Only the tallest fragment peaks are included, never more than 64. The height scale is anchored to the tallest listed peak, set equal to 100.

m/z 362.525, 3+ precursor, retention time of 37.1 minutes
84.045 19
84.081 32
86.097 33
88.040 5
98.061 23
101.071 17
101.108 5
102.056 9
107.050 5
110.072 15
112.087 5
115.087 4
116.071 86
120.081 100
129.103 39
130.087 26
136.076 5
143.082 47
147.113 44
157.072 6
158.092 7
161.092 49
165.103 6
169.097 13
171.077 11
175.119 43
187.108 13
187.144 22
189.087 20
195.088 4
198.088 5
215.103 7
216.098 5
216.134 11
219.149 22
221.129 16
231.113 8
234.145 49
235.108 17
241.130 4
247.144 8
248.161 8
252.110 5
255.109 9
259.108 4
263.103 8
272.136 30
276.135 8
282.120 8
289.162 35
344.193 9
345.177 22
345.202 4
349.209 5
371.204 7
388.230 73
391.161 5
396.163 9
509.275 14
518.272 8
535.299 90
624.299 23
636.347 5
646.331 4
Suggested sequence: SGHNLETISK
ID confidence: firm
Not ruled out: none close
Modifications: none
Theoretical neutral mass: 1084.5513 Da
Matched intensity: 26%
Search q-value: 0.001
Order not shown by the fragments: S1-H3, E6-I8
Fragment matches: 147.113 y(1) | 234.145 y(2) | 289.162 y(5)++ | 282.120 b(3) | 396.163 b(4) | 129.103 y(1)-H2O | 130.087 y(1)-NH3 | 216.134 y(2)-H2O | 84.045 imm(E-H2O) | 84.081 imm(K-NH3) | 86.097 imm(L/I) | 101.108 imm(K) | 102.056 imm(E) | 110.072 imm(H)

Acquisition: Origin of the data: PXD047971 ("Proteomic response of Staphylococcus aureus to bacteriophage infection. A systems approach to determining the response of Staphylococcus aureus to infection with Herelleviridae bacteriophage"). The biological source of the sample is Staphylococcus aureus. Sample details: strain: SA191REV (sequence type 239); material: cells; medium: LB. The proteins were cleaved with trypsin. Acquisition was done on Q Exactive HF.